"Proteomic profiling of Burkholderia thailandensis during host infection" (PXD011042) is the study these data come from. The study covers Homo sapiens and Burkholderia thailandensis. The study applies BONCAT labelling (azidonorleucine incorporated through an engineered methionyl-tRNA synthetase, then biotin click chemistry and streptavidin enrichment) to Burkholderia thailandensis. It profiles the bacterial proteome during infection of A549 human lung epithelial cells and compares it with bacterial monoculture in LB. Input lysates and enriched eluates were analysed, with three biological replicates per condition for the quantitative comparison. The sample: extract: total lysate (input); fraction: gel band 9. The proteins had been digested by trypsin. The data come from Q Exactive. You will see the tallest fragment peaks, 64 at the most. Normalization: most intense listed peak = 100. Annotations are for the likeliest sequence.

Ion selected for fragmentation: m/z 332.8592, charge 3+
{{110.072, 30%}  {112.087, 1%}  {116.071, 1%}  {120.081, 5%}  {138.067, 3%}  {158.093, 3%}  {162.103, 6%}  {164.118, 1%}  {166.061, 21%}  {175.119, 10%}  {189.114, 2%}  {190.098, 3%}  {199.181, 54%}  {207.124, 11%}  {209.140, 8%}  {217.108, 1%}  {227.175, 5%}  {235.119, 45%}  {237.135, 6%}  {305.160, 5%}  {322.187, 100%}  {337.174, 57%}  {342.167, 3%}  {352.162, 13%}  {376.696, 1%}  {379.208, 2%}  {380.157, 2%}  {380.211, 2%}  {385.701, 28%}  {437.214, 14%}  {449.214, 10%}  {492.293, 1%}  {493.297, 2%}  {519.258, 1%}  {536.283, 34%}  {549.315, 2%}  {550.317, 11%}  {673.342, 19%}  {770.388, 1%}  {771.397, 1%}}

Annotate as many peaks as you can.
175.119 is y1, 322.187 is y2, 437.214 is y3, 536.283 is y4, 673.342 is y5, 337.174 is y5^2, 770.388 is y6, 385.701 is y6^2, 227.175 is b2, 158.093 is y1-17, 305.160 is y2-17, 519.258 is y4-17, 376.696 is y6-18^2, 199.181 is a2, 207.124 is int PH-28, 209.140 is int HV-28, 235.119 is int PH, 237.135 is int HV, 352.162 is int HVD, 449.214 is int PHVD, 110.072 is Imm-H, 112.087 is Imm-R-17, 120.081 is Imm-F

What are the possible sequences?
{"LIPHVDFR": "confident"}

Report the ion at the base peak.
m/z 322.187 is due to y2, that is, the last 2 residues (FR), charge 1+.

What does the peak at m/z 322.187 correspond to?
Peak m/z 322.187 -> y2: the last 2 residues (FR), charge 1+.

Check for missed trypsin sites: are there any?
Missed sites: 0.

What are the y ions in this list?
y1, y2, y3, y4, y5 and y6.